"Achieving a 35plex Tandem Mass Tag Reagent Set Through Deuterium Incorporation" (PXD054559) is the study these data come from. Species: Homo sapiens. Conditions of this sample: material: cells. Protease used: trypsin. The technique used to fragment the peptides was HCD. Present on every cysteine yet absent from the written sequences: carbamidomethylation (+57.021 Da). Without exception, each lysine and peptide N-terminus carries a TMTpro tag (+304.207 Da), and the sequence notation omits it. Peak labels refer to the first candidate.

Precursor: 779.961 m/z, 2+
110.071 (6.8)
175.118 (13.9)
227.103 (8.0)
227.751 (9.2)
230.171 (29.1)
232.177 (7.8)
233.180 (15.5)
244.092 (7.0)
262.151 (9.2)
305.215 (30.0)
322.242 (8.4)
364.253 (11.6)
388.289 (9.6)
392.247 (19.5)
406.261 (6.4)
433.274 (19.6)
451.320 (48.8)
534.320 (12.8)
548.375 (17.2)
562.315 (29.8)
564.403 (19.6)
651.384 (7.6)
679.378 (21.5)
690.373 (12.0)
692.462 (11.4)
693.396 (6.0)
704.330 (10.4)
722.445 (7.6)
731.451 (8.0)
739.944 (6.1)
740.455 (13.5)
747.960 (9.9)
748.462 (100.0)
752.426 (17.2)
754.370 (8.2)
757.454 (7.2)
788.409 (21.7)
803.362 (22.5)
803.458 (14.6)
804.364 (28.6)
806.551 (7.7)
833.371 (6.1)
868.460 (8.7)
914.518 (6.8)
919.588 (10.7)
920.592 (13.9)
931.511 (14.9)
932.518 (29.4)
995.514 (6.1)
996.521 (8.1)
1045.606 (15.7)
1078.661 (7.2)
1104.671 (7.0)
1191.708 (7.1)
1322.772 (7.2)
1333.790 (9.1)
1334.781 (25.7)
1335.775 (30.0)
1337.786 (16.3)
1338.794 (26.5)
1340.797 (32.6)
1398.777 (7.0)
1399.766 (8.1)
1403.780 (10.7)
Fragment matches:
451.320 y1
564.403 y2
692.462 y3
919.588 y5
392.247 b1
754.370 b4
995.514 b6
690.373 b4-CH4SO
803.458 b5-CH4SO
931.511 b6-CH4SO
364.253 a1
747.960 precursor-CH4SO++
305.215 intact tag
Candidate sequences: {"SM(+15.99)TNLQIK": 0.90}
Modified residues: oxidation on M2
Intensity explained: 22%
Bonds covered: 6 of 7
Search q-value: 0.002
Protein's organism: Homo sapiens
Order not shown by the fragments: M2-T3